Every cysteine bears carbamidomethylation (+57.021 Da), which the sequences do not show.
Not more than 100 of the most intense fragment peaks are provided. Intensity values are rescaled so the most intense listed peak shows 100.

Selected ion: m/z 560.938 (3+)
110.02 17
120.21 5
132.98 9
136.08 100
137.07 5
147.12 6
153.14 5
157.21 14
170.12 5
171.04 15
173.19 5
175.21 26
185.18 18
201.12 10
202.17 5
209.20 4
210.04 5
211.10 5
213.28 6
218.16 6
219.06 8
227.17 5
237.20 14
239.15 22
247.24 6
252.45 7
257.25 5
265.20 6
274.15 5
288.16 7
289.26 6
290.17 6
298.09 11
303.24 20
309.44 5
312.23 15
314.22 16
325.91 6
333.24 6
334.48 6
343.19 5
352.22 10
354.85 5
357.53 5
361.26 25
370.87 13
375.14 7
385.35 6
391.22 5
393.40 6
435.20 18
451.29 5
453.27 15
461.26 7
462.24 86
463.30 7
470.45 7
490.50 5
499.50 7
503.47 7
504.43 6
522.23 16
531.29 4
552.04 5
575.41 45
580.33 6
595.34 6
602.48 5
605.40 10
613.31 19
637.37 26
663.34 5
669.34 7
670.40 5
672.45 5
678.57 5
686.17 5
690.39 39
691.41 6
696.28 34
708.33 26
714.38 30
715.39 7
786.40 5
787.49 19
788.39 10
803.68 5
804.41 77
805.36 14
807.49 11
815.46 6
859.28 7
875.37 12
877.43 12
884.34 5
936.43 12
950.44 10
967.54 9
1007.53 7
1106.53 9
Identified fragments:
175.21 → y1 +R
274.15 → y2 +V
361.26 → y3 +S
462.24 → y4 +T
575.41 → y5 +L
690.39 → y6 +D
804.41 → y7 +N
967.54 → y8 +Y
239.15 → b2 +HT
352.22 → b3 +L
453.27 → b4 +T
613.31 → b5 +C
714.38 → b6 +T
877.43 → b7 +Y
1106.53 → b9 +ND
157.21 → y1-H2O
343.19 → y3-H2O
950.44 → y8-NH3
435.20 → b4-H2O
595.34 → b5-H2O
696.28 → b6-H2O
110.02 → imm H
136.08 → imm Y
463.30 → y4+i
691.41 → y6+i
715.39 → b6+i
805.36 → y7+i
Sequence: HTLTCTYNDLTSVR, 99%
Bonds covered: 12 of 13 | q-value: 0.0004

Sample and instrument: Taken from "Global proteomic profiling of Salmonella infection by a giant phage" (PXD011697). The peptides result from digestion with trypsin. What were the spectra measured on? Orbitrap Fusion Lumos. Fragment tolerance: 0.5 m/z.